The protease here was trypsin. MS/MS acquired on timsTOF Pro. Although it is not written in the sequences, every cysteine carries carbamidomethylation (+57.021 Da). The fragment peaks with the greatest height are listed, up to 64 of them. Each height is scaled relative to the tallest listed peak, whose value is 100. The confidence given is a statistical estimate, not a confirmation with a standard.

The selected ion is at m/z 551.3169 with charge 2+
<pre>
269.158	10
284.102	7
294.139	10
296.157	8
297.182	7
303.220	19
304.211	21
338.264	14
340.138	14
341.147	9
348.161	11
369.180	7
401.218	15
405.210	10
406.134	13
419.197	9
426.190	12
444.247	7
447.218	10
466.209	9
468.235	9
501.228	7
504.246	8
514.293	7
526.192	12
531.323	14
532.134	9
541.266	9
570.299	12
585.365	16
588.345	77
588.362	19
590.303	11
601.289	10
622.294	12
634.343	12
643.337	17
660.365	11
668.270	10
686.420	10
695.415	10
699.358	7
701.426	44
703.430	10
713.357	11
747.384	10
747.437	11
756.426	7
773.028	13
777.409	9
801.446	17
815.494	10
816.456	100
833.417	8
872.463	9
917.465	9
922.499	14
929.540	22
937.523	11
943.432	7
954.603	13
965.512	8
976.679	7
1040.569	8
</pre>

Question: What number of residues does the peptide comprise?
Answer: 10 residues long.

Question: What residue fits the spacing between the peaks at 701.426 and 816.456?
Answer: Between the peaks lies a gap of 115.030, matching aspartate (D), for which the residue mass is 115.027.

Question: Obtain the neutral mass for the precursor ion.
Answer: Applying (m/z − 1.00728) × 2 yields 1100.619 Da.

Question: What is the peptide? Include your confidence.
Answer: ATLDIGIDKR
Confidence: 99%
Other possibilities: none

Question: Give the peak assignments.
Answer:
m/z 531.323: y4+
m/z 588.345: y5+ +G
m/z 701.426: y6+ +I
m/z 816.456: y7+ +D
m/z 929.540: y8+ +L
m/z 514.293: b5+
m/z 401.218: y3-NH3+